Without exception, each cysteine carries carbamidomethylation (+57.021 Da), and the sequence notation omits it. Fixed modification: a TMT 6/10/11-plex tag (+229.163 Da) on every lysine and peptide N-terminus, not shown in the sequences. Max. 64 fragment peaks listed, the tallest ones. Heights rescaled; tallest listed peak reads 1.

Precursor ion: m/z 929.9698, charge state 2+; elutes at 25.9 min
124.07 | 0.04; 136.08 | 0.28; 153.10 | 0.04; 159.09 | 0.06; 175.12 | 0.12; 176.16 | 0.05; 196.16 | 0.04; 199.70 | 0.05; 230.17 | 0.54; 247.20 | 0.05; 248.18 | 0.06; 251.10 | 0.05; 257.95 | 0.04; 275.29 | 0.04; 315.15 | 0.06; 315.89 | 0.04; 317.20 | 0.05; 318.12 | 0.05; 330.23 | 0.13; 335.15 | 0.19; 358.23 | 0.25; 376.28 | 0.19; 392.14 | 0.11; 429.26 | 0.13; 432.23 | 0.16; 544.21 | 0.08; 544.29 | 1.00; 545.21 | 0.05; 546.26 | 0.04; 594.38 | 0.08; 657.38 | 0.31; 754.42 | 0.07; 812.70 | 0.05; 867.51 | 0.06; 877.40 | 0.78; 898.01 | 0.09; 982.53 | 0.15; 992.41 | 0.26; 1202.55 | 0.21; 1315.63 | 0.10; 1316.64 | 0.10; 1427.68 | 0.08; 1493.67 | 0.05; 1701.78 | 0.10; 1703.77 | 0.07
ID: QADIPIN[+0.9840]GWAVECR (0.99)
Chemical formula: C78[13C]4H128N21[15N]O25S
Monoisotopic mass: 1857.9246 Da
Mass error: +0.2 ppm
Matched intensity: 67%
Backbone bonds with an ion: 9 of 13
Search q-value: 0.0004
Observed mass: 1857.925 Da
Residues whose order the peaks leave open: G8-E12
Ions assigned: 159.09: immonium W, 175.12: y1, 230.17: cleaved tag, 315.15: internal GWA, 318.12: y2-NH3, 330.23: a1, 335.15: y2, 358.23: b1, 429.26: b2, 544.29: b3, 657.38: b4, 754.42: b5, 867.51: b6, 877.40: y7, 982.53: b7, 992.41: y8, 1202.55: y10

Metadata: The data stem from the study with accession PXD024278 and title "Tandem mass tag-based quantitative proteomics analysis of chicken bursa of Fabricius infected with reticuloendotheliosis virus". Sample source (organism): Gallus gallus. Recorded for this sample: strain: specific-pathogen-free chicken; material: bursa of Fabricius; fraction: 5. For digestion, trypsin was used. The measurements used Q Exactive Plus as the mass spectrometer and HCD for fragmentation.